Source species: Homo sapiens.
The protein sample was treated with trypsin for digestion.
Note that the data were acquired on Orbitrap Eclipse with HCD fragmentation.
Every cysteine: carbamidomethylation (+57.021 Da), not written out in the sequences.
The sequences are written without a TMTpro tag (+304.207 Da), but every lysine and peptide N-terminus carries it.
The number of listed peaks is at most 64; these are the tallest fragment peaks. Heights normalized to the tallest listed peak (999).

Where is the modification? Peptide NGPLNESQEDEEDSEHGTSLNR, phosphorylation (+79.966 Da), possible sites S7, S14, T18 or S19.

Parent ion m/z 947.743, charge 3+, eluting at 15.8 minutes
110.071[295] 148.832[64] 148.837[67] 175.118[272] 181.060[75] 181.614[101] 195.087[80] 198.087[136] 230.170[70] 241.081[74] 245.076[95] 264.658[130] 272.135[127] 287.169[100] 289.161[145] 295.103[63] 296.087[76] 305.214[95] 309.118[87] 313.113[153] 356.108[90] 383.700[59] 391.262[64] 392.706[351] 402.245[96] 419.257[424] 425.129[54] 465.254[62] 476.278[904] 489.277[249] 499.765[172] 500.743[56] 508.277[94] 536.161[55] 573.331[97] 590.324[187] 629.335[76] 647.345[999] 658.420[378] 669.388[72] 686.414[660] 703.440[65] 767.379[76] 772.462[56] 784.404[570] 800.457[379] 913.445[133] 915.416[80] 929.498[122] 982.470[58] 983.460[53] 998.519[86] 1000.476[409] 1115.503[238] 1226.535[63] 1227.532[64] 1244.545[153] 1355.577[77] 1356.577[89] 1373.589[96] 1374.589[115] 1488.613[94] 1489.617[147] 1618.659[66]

Site assignment: S7 (NGPLNES(+79.97)QEDEEDSEHGTSLNR). The signal assigned to y9 at 1000.476, y10 at 1115.503 and y11 at 1244.545 is compatible with S7 and not with S14. Ion evidence (y6 at 647.345, y7 at 784.404 and y9 at 1000.476) fits S7, not T18. The evidence from y6 at 647.345, y7 at 784.404 and y9 at 1000.476 fits S7 and not S19.

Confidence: very high, 99%
Fragment matches: [(175.12, "y1 +R"), (289.16, "y2 +N"), (402.25, "y3 +L"), (489.28, "y4 +S"), (590.32, "y5 +T"), (647.35, "y6 +G"), (784.40, "y7 +H"), (392.71, "y7++"), (913.45, "y8 +E"), (1000.48, "y9 +S"), (500.74, "y9++"), (1115.50, "y10 +D"), (1244.55, "y11 +E"), (1373.59, "y12 +E"), (1488.61, "y13 +D"), (419.26, "b1 +N"), (476.28, "b2 +G"), (573.33, "b3 +P"), (686.41, "b4 +L"), (800.46, "b5 +N"), (929.50, "b6 +E"), (272.14, "y2-NH3"), (629.34, "y6-H2O"), (767.38, "y7-NH3"), (383.70, "y7-H2O++"), (982.47, "y9-H2O"), (983.46, "y9-NH3"), (1226.54, "y11-H2O"), (1355.58, "y12-H2O"), (669.39, "b4-NH3"), (998.52, "b7-H3PO4"), (391.26, "a1"), (658.42, "a4"), (772.46, "a5"), (195.09, "int. HG"), (245.08, "int. ED"), (110.07, "immonium H"), (305.21, "tag ion"), (1227.53, "y11-H2O isotope"), (1356.58, "y12-H2O isotope"), (1374.59, "y12 isotope"), (1489.62, "y13 isotope")]